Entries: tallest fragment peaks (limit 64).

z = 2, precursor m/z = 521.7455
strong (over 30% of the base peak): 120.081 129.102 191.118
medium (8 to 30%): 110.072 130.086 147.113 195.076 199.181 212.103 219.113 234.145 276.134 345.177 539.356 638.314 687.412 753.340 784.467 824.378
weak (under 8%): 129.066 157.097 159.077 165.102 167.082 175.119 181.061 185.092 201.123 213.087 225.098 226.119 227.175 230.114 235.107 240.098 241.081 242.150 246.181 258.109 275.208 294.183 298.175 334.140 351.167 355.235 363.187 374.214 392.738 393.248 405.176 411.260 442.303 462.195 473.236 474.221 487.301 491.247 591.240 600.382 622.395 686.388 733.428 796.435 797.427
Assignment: AFADFQESK
Assignment confidence: 0.99
Modifications: none; Theoretical neutral mass: 1041.4767 Da; Precursor mass error: -0.3 ppm; Share of listed intensity explained: 58%; Cleavages seen: 7 of 8; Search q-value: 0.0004; Neutral mass: 1041.476 Da; Residues whose order the peaks leave open: A1-F2
Assigned peaks:
* 120.081 = imm. F
* 129.102 = y1-H2O
* 130.086 = y1-NH3
* 147.113 = y1
* 191.118 = a2
* 219.113 = b2
* 230.114 = int. QE-CO
* 234.145 = y2
* 240.098 = int. QE-H2O
* 258.109 = int. QE
* 276.134 = int. FQ
* 334.140 = int. FAD
* 345.177 = y3-H2O
* 363.187 = y3
* 405.176 = b4
* 462.195 = int. ADFQ
* 473.236 = y4-H2O
* 474.221 = y4-NH3
* 491.247 = y4
* 638.314 = y5
* 753.340 = y6
* 824.378 = y7

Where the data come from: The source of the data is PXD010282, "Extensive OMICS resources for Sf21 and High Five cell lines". Species in the dataset: Spodoptera frugiperda and Trichoplusia ni. Recorded for this sample: strain: Sf21; material: cells; extract: tryptic peptides, high pH reversed-phase prefractionated; method: MaxQuant Andromeda peak list, HCD FTMS. The digestion used trypsin. Charge deconvolution was applied to those fragments whose charge was readable.